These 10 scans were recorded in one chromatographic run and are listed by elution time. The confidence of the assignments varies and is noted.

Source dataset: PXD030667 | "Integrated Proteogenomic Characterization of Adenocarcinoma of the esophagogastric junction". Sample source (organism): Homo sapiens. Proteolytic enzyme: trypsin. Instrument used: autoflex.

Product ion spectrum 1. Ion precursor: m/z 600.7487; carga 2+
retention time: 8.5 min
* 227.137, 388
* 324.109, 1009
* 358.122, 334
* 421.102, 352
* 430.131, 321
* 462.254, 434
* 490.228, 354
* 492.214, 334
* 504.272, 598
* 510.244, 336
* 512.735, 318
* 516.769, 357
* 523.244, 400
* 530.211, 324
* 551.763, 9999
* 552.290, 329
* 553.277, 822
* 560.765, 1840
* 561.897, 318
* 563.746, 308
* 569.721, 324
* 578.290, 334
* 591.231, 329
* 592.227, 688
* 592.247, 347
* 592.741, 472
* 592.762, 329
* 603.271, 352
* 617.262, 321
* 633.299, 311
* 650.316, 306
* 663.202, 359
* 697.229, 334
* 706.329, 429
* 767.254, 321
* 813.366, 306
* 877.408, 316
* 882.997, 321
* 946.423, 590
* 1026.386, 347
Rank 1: RS(+79.97)GNSDSIER (95%)
PTMs: phosphorylation on S2
Peak identities: b2 (324.109); y4 (504.272); precursor-98(2+) (551.763); precursor-17(2+) (592.247); b6 (697.229); y6 (706.329); y8 (877.408); y9-98 (946.423); b9 (1026.386)

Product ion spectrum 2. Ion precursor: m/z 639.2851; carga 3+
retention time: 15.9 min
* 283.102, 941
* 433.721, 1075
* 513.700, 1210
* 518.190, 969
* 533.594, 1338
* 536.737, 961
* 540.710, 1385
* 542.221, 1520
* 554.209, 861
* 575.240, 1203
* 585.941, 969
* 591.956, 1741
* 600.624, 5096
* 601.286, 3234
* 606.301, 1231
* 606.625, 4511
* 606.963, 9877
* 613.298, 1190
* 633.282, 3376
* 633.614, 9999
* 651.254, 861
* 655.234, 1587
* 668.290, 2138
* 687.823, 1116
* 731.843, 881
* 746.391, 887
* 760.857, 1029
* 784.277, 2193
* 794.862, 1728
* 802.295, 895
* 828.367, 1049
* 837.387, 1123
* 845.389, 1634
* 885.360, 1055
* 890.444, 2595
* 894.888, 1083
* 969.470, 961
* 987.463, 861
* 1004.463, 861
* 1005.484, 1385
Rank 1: KTS(+79.97)EEEKNGSEELVEK (85%); KT(+79.97)SEEEKNGSEELVEK (15%)
The fragments leave the site open.
PTMs: phosphorylation on S3
Peak identities (top candidate): b9(2+) (542.221); precursor-98(3+) (606.625); precursor-18(3+) (633.282); precursor-17(3+) (633.614); b5 (655.234); y6 (746.391); b6 (784.277); y14-98(2+) (794.862); y15-98(2+) (845.389); y8 (890.444); y9-17 (987.463)

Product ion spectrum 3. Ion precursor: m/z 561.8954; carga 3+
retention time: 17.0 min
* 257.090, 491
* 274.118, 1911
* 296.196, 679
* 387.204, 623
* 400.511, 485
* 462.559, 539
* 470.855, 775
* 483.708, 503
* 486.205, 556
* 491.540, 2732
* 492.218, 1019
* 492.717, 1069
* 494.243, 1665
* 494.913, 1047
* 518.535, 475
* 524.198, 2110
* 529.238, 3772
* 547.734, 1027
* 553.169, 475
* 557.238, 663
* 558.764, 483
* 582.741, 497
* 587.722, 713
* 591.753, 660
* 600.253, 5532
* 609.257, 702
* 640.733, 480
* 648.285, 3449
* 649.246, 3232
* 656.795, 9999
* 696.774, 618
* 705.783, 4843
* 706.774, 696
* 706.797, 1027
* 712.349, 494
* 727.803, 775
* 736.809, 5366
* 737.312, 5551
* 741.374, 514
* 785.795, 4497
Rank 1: LC(+57.02)LSEHS(+79.97)SEDDRR (50%); LC(+57.02)LSEHSS(+79.97)EDDRR (30%); LC(+57.02)LS(+79.97)EHSSEDDRR (5%)
The fragments leave the site open.
Peak identities (top candidate): b2 (274.118); b3 (387.204); y11(3+) (470.855); y8-98(2+) (492.218); y8-98(2+) 13C (492.717); y12(3+) (524.198); precursor-98(3+) (529.238); y10-98(2+) (600.253); y10-17(2+) (640.733); y10(2+) (649.246); y11-98(2+) (656.795); y11-18(2+) (696.774); y11(2+) (705.783); y12-98(2+) (736.809); y12-98(2+) 13C (737.312); y12(2+) (785.795)

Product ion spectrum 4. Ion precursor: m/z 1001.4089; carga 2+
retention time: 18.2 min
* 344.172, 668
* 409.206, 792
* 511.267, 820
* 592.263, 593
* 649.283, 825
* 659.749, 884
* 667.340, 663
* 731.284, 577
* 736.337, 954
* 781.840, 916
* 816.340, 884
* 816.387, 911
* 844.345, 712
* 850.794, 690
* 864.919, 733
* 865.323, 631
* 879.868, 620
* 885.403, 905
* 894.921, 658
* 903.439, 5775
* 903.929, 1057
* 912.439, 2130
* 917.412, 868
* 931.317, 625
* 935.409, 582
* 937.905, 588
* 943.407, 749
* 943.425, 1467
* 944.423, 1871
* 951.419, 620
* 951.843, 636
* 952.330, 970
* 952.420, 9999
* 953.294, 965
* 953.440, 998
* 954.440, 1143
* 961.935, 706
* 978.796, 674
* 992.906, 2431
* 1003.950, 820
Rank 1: GSKS(+79.97)PAKVS(+79.97)DGGSSSTDFK (80%)
Peak identities: y3 (409.206); b13(2+) (659.749); b7 (736.337); y15(2+) (781.840); y16-98(2+) (816.340); y16(2+) (865.323); y9 (885.403); precursor-98(2+) (952.420); precursor-17(2+) (992.906)

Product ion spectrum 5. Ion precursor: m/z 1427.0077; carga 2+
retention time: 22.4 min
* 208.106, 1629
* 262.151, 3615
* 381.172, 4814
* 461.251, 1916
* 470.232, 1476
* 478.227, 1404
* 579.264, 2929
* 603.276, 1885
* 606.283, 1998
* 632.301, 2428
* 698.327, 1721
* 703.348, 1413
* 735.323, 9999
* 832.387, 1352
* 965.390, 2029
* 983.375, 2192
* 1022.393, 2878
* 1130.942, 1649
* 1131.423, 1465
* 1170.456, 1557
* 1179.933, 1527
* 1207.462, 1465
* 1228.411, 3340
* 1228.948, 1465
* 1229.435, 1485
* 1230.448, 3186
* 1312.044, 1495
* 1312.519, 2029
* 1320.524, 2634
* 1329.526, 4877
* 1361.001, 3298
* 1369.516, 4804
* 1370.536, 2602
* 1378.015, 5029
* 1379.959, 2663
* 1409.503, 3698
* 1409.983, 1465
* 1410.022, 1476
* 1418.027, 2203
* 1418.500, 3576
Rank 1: QPATPTAAES(+79.97)S(+79.97)EGEGEEGDDGGETESR (25%); QPATPT(+79.97)AAESS(+79.97)EGEGEEGDDGGETESR (15%); QPATPT(+79.97)AAES(+79.97)SEGEGEEGDDGGETESR (10%)
The fragments leave the site open.
Peak identities (top candidate): b2-18 (208.106); y2 (262.151); b4-17 (381.172); b5-17 (478.227); b6-17 (579.264); y5-18 (603.276); y7 (735.323); y9 (965.390); y10 (1022.393); y23(2+) (1228.411); precursor-98(2+) (1378.015); precursor-18(2+) (1418.027); precursor-17(2+) (1418.500)

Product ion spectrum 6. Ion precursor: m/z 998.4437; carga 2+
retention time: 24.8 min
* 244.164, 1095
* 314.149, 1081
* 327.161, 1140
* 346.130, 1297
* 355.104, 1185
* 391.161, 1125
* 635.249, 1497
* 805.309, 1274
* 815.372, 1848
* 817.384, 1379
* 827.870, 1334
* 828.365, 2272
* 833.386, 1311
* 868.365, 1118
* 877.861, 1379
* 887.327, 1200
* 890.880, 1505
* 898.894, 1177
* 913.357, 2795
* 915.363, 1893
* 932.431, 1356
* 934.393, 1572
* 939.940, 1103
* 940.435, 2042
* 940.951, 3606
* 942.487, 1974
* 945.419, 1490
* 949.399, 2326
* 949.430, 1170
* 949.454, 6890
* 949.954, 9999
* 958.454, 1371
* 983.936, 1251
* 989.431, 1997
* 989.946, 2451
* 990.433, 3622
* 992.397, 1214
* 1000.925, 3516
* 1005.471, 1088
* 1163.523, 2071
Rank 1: AQNEFKDEAQSLSHS(+79.97)PK (75%); AQNEFKDEAQSLS(+79.97)HSPK (10%)
The fragments leave the site open.
Peak identities (top candidate): y2 (244.164); b3 (314.149); int. NEF (391.161); y5 (635.249); b7-18 (815.372); b15-98(2+) (827.870); b15-98(2+) 13C (828.365); b7 (833.386); b15-17(2+) (868.365); y15(2+) (898.894); y8-18 (945.419); precursor-98(2+) (949.454); precursor-98(2+) 13C (949.954); precursor-18(2+) (989.431); precursor-17(2+) (989.946); y10 (1163.523)

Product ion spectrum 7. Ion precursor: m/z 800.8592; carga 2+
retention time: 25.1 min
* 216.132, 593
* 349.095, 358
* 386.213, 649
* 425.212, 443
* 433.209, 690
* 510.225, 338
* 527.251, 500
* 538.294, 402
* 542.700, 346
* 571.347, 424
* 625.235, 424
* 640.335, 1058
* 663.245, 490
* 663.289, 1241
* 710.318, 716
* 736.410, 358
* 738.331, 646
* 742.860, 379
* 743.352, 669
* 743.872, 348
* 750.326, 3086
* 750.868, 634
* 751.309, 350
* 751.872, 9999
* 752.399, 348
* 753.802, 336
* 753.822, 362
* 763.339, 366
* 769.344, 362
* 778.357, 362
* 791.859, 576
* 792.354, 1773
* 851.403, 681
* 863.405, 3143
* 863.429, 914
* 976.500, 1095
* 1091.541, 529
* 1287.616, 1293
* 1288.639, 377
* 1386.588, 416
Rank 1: SKS(+79.97)QNILSTEEER (99%)
PTMs: phosphorylation on S3
Peak identities: b2 (216.132); y3 (433.209); b5-98 (527.251); b5 (625.235); b6-98 (640.335); y5 (663.289); b6 (738.331); y6 (750.326); precursor-98(2+) (751.872); precursor-18(2+) (791.859); precursor-17(2+) (792.354); b7 (851.403); y7 (863.405); y8 (976.500); y11-98 (1287.616)

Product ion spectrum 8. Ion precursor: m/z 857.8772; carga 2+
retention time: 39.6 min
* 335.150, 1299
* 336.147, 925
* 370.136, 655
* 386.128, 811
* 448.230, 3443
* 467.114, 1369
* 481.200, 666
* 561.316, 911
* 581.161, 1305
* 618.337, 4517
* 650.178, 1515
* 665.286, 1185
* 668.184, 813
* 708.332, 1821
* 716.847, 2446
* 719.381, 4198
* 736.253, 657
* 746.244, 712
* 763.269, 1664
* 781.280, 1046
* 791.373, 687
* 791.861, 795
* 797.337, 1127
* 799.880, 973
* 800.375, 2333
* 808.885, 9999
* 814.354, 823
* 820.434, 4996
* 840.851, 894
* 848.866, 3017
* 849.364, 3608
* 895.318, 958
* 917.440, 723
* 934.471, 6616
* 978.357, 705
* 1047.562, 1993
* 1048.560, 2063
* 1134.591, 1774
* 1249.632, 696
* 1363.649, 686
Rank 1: SPS(+79.97)DNSLNTTGIIC(+57.02)R (90%); S(+79.97)PSDNSLNTTGIIC(+57.02)R (5%)
The fragments leave the site open.
PTMs: phosphorylation on S3 and carbamidomethylation on C14
Peak identities (top candidate): y2 (335.150); y3 (448.230); b4 (467.114); y4 (561.316); b5 (581.161); y5 (618.337); b6-18 (650.178); b6 (668.184); y13-98(2+) (716.847); y6 (719.381); b7-18 (763.269); b7 (781.280); b8-98 (797.337); precursor-98(2+) (808.885); y14(2+) (814.354); y7 (820.434); precursor-18(2+) (848.866); precursor-17(2+) (849.364); b8 (895.318); y8-17 (917.440); y8 (934.471); b9-18 (978.357); y9 (1047.562); y9 13C (1048.560); y10 (1134.591); y12 (1363.649)

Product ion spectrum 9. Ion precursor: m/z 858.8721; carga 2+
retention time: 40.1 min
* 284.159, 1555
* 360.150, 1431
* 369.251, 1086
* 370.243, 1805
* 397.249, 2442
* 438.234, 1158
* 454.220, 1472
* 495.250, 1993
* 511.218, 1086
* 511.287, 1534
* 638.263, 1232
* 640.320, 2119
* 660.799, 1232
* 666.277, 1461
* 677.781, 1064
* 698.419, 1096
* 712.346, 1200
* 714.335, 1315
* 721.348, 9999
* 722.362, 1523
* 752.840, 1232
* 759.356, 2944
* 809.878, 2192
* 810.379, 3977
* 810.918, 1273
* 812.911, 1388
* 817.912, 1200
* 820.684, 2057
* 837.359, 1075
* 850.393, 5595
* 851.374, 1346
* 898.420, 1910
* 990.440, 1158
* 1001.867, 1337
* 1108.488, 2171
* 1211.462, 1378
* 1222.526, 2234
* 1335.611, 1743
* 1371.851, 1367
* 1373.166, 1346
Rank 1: TLS(+79.97)INEEEPEGGFSK (65%); T(+79.97)LSINEEEPEGGFSK (35%)
The fragments leave the site open.
Peak identities (top candidate): b3-98 (284.159); b4-98 (397.249); y4 (438.234); y5 (495.250); b5-98 (511.287); b6-98 (640.320); y7 (721.348); y14-98(2+) (759.356); precursor-98(2+) (809.878); precursor-98(2+) 13C (810.379); y8 (850.393); b8-98 (898.420); y10 (1108.488); y11 (1222.526); y12 (1335.611)

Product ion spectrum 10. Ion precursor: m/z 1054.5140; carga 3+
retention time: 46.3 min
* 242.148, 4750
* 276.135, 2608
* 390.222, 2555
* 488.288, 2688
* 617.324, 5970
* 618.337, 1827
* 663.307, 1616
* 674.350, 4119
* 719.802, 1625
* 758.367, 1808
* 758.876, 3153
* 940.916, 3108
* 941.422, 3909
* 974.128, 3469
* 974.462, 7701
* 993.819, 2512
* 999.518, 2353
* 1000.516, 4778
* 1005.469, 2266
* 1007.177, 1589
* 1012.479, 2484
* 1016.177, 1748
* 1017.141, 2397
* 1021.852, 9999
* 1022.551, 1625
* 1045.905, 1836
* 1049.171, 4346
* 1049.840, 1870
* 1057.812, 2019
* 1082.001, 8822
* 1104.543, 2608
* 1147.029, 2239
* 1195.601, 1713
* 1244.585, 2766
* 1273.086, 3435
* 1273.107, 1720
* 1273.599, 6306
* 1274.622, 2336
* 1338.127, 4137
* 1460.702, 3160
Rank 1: IQFVEGPVEPGKPTS(+79.97)PEHVVYEGETVTR (65%); IQFVEGPVEPGKPT(+79.97)SPEHVVYEGETVTR (20%); IQFVEGPVEPGKPTSPEHVVY(+79.97)EGETVTR (5%)
The fragments leave the site open.
Peak identities (top candidate): b2 (242.148); int. QF (276.135); b4 (488.288); b5 (617.324); b6 (674.350); y13(2+) (758.367); y13(2+) 13C (758.876); y16(2+) (940.916); y16(2+) 13C (941.422); y26(3+) (974.128); y26(3+) 13C (974.462); b9 (999.518); b18(2+) (1005.469); precursor-98(3+) (1021.852); y19(2+) (1082.001); b20(2+) (1104.543); y22-98(2+) (1195.601); y22(2+) (1244.585); y23(2+) (1273.107); y26(2+) (1460.702)